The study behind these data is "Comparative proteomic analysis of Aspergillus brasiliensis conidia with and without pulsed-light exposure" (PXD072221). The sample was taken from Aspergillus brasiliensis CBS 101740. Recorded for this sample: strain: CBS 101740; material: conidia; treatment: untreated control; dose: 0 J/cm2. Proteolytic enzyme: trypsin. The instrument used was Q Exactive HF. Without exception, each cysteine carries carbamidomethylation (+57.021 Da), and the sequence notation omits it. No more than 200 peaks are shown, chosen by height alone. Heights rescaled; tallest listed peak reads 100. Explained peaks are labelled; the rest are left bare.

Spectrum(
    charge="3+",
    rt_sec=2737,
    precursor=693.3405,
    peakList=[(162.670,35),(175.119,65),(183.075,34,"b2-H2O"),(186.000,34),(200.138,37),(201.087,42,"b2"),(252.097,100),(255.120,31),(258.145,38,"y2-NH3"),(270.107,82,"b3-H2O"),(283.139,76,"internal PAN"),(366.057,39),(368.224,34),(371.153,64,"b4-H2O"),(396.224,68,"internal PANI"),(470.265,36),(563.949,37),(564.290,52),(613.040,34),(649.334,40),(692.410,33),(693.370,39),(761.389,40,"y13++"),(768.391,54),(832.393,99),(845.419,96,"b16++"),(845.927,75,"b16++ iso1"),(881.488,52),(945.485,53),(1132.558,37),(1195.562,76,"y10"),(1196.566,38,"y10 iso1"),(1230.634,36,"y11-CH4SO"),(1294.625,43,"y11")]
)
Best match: (ac)-ASSTPANIVSDSELM(ox)KNQK 90%
Chemical formula: C85H144N24O34S
Theoretical neutral mass: 2076.9997 Da
Matched intensity: 46%
Backbone bonds with an ion: 5 of 18
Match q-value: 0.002